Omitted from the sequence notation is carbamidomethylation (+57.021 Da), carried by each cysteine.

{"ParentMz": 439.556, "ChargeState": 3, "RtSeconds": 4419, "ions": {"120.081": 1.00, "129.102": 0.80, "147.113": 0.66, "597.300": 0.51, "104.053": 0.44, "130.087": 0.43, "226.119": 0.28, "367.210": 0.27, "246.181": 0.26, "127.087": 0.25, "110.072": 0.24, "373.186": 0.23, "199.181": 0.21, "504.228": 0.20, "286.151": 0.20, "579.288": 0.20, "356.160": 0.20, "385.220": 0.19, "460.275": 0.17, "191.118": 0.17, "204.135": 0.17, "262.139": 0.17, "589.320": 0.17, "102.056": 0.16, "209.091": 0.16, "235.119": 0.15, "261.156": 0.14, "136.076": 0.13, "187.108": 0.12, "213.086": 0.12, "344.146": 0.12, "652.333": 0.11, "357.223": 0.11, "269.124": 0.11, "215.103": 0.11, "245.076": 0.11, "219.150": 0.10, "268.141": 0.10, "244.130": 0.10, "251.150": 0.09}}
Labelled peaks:
y1	147.113
y2	246.181
y4	460.275
y5	589.320
b2	286.151
b3	385.220
b5	597.300
y1-H2O	129.102
y1-NH3	130.087
b2-H2O	268.141
b2-NH3	269.124
b3-H2O	367.210
b5-H2O	579.288
b6-NH3²⁺	356.160
a1	102.056
a3	357.223
int DV-CO	187.108
int PD	213.086
int DV	215.103
int ED	245.076
int EDV	344.146
M immonium	104.053
Best candidate: ERVPDMEDVVK - high
Modifications: none
Formula: C55H93N15O20S
Explained intensity: 59%
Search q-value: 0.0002

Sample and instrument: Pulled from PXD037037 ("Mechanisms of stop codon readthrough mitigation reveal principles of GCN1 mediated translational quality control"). Species in the dataset: Caenorhabditis elegans and Homo sapiens. The digest was prepared with trypsin. Fragmentation was carried out by HCD, with Q Exactive HF as the instrument.